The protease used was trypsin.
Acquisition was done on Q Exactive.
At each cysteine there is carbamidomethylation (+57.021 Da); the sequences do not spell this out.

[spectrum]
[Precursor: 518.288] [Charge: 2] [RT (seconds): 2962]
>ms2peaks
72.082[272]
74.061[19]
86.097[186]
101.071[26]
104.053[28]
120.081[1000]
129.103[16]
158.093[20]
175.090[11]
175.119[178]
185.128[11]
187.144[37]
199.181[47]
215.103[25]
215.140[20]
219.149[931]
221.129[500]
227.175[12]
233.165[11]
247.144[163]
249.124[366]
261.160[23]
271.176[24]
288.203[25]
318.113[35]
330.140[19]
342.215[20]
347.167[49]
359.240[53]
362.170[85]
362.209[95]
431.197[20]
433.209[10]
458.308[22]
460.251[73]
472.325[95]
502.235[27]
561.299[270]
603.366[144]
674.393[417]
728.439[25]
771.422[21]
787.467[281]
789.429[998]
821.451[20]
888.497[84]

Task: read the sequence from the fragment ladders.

With m/z 518.288 and charge 2+, the precursor has a neutral mass of 1034.561 Da.

Start at 19.018 (water plus a proton) and follow the y series from the C-terminus:
y1 175.119: +156.101 = R
y2 288.203: +113.084 = L/I
y3 359.240: +71.037 = A
y4 472.325: +113.085 = L/I
y5 603.366: +131.041 = M
y 789.429: +186.063 = a gap that could be W, or A + D, or E + G
y 888.497: +99.068 = V
From the end of the y ladder to the whole peptide (MH+): 147.07 = F

b ions, from the N-terminus, starting at a proton (1.007):
b2 247.144: +246.137 = a gap that could be F + V
b3 362.170: +115.026 = D
b4 433.209: +71.039 = A

Spectrum assigned to FVDAMLAIR (calc. 1034.558 Da). Caveat: nothing in these steps tells L from I.

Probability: 0.99
Peaks accounted for: immonium V at 72.082, immonium L/I at 86.097, immonium M at 104.053, immonium F at 120.081, y(1)-NH3+ at 158.093, y(1)+ at 175.119, int. LA at 185.128, int. VD at 215.103, a(2)+ at 219.149, b(2)+ at 247.144, y(2)-NH3+ at 271.176, y(2)+ at 288.203, int. DAM at 318.113, y(3)-NH3+ at 342.215, y(3)+ at 359.240, b(3)+ at 362.170, int. DAML at 431.197, b(4)+ at 433.209, y(4)+ at 472.325, y(5)+ at 603.366, y(7)-H2O+ at 771.422, y(7)+ at 789.429, y(8)+ at 888.497